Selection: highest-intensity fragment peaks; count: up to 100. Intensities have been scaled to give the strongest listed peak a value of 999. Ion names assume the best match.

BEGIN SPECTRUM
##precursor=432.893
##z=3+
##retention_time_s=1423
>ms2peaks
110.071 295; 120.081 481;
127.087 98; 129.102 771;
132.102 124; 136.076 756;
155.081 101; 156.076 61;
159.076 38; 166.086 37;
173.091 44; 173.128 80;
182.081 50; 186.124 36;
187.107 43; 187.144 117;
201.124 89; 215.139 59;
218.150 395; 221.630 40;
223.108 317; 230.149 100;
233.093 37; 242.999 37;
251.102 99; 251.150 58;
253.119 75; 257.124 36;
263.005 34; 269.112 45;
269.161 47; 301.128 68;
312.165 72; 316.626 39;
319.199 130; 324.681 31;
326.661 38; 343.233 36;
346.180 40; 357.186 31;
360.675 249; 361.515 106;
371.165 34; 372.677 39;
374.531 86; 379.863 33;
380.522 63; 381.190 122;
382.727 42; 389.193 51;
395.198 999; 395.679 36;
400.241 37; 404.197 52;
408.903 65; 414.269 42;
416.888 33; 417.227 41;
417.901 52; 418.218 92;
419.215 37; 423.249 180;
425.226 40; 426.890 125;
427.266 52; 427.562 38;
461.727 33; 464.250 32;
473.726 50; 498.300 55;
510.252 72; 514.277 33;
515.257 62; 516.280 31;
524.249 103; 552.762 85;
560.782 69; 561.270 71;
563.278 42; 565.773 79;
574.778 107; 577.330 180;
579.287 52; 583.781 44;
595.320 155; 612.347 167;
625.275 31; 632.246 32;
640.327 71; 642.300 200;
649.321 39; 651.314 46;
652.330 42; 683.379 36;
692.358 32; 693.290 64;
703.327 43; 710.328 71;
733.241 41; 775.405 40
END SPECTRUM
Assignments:
- y1+ +I, 132.102
- y5+, 577.330
- y6+ +D, 692.358
- b3++ +(+42.01)-SRR, 221.630
- b5++ +YD, 360.675
- y2-H2O+, 215.139
- b3-NH3+, 425.226
- b6-NH3++, 395.679
- b7-NH3++, 473.726
- b8-NH3++, 524.249
- b9-NH3++, 574.778
- prec-H2O+++, 426.890
- immonium Y, 136.076
Best candidate: (+42.01)-SRRYDSRTTI (0.98)
Modifications: acetylation on the N-terminus; Molecular formula: C53H89N19O19; Calculated mass: 1295.6582 Da; Bond coverage: 4 of 9; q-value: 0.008; Neutral mass: 1295.657 Da

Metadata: The study covers Escherichia coli and Homo sapiens. No protease digestion was performed before the peptides were measured. Instrument used: Orbitrap Exploris 480. Fragmentation used: HCD.